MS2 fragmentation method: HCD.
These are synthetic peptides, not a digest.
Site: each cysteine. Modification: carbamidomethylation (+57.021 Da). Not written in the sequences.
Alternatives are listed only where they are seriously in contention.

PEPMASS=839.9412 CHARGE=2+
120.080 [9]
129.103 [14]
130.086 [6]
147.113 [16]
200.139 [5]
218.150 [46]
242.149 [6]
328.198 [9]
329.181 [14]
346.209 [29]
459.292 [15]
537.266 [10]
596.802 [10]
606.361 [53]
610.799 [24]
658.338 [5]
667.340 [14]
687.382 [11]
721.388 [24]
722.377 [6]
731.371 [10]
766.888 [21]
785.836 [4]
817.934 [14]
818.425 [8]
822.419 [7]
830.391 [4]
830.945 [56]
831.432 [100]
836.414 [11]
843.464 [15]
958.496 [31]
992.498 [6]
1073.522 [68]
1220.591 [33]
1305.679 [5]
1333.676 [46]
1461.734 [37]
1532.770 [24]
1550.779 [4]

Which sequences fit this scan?
RTLTSQGVDDFLQAK
Match confidence: high, 99%

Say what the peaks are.
ion	m/z
imm(F)	120.080
y(1)-H2O	129.103
y(1)-NH3	130.086
y(1)	147.113
y(2)-H2O	200.139
y(2)	218.150
int. LQ	242.149
y(3)-H2O	328.198
y(3)-NH3	329.181
y(3)	346.209
y(4)	459.292
b(10)^2	537.266
y(5)	606.361
b(11)^2	610.799
b(12)-H2O^2	658.338
b(12)^2	667.340
b(6)	687.382
y(6)	721.388
b(13)^2	731.371
b(14)^2	766.888
p-NH3^2	831.432
y(7)	836.414
b(8)	843.464
b(9)	958.496
y(9)	992.498
b(10)	1073.522
b(11)	1220.591
a(12)	1305.679
b(12)	1333.676
b(13)	1461.734
b(14)	1532.770

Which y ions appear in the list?
y1, y2, y3, y4, y5, y6, y7 and y9.

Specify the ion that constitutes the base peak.
The annotation at m/z 831.432 is p-NH3^2, which stands for the whole peptide after loss of ammonia.

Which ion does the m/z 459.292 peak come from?
m/z 459.292 corresponds to y(4), i.e. the last 4 residues (LQAK), charge 1+.